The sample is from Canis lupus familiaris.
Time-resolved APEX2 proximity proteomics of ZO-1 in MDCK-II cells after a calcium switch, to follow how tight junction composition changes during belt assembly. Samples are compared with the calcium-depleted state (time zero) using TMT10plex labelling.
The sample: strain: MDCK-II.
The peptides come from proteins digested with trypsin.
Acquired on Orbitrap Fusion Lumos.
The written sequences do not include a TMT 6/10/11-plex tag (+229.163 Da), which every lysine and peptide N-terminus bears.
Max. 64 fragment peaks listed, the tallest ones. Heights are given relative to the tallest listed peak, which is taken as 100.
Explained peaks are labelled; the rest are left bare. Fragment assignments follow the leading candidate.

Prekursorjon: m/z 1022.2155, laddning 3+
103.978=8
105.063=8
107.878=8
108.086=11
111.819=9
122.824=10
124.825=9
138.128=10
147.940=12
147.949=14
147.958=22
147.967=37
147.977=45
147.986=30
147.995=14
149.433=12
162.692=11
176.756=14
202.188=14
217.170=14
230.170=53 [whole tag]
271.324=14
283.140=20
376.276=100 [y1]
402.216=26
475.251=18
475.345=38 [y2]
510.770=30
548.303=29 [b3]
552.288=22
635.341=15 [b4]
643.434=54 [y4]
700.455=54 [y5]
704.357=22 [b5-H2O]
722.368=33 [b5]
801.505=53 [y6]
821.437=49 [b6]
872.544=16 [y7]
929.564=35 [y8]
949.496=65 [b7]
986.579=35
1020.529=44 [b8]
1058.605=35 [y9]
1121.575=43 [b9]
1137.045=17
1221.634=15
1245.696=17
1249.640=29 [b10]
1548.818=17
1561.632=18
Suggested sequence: NGFSSVQATQLQTTQSVEGATGPAVK (99%)
Modified residues: only the fixed ones; Elemental formula: C126[13C]8H220N34[15N]2O45; Error: +0.1 ppm; Cleavages seen: 16 of 25; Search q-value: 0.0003; Protein: Ubiquitin associated protein 2 like (UBAP2L, A0A8C0P5M4); Residues: 644-669; Species: Canis lupus; Neutral mass: 3063.625 Da; Residues whose order the peaks leave open: N1-F3, L11-V17, P23-A24